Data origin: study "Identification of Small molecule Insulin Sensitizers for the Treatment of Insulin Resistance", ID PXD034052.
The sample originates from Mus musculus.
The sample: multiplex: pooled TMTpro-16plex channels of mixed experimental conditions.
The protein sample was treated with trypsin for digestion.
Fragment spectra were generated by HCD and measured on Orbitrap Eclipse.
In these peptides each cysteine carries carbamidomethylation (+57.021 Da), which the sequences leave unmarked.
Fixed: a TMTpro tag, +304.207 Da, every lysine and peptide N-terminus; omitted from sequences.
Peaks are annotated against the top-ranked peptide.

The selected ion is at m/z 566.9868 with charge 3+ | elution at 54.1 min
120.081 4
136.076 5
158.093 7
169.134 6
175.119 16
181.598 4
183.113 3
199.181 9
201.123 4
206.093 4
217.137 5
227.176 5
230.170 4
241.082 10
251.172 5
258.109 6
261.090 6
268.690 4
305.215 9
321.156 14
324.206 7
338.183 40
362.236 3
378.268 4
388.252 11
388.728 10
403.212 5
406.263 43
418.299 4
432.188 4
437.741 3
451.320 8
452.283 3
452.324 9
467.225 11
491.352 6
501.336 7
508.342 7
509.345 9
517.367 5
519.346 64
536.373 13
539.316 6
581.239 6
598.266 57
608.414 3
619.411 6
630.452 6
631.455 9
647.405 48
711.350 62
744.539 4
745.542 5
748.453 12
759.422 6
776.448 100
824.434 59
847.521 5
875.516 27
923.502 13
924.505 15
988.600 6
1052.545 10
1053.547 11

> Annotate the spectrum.
175.119 [y1+]; 338.183 [y2+]; 467.225 [y3+]; 598.266 [y4+]; 711.350 [y5+]; 824.434 [y6+]; 923.502 [y7+]; 1052.545 [y8+]; 406.263 [b1+]; 519.346 [b2+]; 647.405 [b3+]; 776.448 [b4+]; 875.516 [b5+]; 988.600 [b6+]; 158.093 [y1-NH3+]; 321.156 [y2-NH3+]; 581.239 [y4-NH3+]; 501.336 [b2-H2O+]; 759.422 [b4-NH3+]; 378.268 [a1+]; 491.352 [a2+]; 619.411 [a3+]; 748.453 [a4+]; 847.521 [a5+]; 199.181 [internal LI-CO]; 227.176 [internal LI]; 258.109 [internal QE]; 261.090 [internal ME]; 136.076 [Imm-Y]; 305.215 [cleaved tag]; 924.505 [y7+ isotope]; 1053.547 [y8+ isotope]

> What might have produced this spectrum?
TLQEVLIMEYR - very strong, 99%

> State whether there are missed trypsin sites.
No.